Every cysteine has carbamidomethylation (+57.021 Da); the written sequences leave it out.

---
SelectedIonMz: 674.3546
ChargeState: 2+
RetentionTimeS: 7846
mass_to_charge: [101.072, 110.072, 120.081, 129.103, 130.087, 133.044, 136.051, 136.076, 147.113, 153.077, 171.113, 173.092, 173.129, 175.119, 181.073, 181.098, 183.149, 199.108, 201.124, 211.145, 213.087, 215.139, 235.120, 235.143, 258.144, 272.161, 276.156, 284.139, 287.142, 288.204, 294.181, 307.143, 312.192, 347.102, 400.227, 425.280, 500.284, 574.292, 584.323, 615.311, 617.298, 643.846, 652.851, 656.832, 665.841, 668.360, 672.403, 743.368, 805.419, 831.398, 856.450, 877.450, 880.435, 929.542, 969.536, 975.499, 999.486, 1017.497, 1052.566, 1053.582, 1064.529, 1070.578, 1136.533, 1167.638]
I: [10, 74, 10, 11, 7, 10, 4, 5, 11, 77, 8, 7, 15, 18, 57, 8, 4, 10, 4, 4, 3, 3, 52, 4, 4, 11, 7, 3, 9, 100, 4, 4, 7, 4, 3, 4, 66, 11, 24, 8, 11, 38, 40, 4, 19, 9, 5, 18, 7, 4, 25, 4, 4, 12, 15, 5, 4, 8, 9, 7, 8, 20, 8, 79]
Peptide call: [+43.0058]-HPTLLQDPDLR, 99%
Error: +0.3 ppm | Matched intensity: 64% | Taxon: Homo sapiens | Residues the ladder does not order: P8-D9
Identified fragments:
  175.119 y1
  288.204 y2
  500.284 y4
  615.311 y5
  743.368 y6
  856.450 y7
  969.536 y8
  1070.578 y9
  1167.638 y10
  584.323 y10^2+
  181.073 b1
  1052.566 y9-H2O
  831.398 b7-NH3
  153.077 a1
  665.841 prec-NH3^2+
  171.113 internal-PT-CO
  181.098 internal-PT-H2O
  199.108 internal-PT
  213.087 internal-DP
  215.139 internal-TL
  294.181 internal-PTL-H2O
  312.192 internal-PTL
  668.360 internal-PTLLQD
  101.072 Imm-Q
  110.072 Imm-H

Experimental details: organism=Homo sapiens. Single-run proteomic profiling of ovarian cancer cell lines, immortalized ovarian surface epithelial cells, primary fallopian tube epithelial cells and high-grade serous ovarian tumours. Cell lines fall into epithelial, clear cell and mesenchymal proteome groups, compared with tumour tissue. The proteins were cleaved with trypsin. Precursor fragmentation: HCD.